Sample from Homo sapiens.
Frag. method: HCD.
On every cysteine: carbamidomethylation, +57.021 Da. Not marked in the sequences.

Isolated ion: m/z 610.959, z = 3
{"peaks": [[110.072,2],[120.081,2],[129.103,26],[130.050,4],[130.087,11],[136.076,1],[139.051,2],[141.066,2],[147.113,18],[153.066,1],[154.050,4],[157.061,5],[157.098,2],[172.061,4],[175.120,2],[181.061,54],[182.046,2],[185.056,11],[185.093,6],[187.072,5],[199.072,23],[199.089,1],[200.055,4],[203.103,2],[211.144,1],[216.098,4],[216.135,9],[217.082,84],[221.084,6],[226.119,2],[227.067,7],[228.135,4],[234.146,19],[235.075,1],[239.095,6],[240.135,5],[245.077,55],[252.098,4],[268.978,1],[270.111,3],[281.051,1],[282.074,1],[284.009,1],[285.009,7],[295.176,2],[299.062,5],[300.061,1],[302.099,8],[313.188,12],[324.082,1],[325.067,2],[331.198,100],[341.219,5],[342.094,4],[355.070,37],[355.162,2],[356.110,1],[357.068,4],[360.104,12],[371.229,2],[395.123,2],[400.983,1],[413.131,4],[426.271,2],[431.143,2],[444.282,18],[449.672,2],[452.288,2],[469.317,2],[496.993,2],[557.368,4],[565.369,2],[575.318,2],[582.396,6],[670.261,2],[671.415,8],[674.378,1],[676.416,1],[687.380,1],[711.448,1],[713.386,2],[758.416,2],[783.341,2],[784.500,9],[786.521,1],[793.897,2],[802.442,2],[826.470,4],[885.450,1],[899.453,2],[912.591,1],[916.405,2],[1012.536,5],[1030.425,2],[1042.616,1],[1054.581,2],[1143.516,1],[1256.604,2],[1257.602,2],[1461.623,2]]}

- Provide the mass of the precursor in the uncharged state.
  First m/z − 1.00728, then × 3: 1829.855 Da.

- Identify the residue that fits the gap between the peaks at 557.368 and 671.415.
  Spacing 114.047 -> asparagine (N), residue mass 114.043.

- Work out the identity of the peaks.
  y1 +K = 147.113 | y2 +S = 234.146 | y3 +P = 331.198 | y4 +L = 444.282 | y5 +I = 557.368 | y6 +N = 671.415 | y7 +L = 784.500 | y8 +K = 912.591 | y14++ = 793.897 | b2 +DE = 245.077 | b3 +D = 360.104 | y1-H2O = 129.103 | y1-NH3 = 130.087 | y2-H2O = 216.135 | y3-H2O = 313.188 | y3-H2O++ = 157.098 | y4-H2O = 426.271 | b2-H2O = 227.067 | b3-H2O = 342.094 | a2 = 217.082 | internal-PS = 185.093 | internal-EG = 187.072 | internal-LP = 211.144 | internal-LN = 228.135 | internal-DEG = 302.099 | internal-LNI = 341.219 | internal-EKL = 371.229 | internal-EDEG = 431.143 | internal-KLNI = 469.317

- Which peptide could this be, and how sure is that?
  DEDEGEDEKLNILPSK (99%)

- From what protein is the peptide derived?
  Zinc finger and BTB domain-containing protein 18 (ZBTB18, Q99592), residues 158 to 173.

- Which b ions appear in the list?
  b2 and b3.

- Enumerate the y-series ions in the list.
  y1, y2, y3, y4, y5, y6, y7, y8 and y14.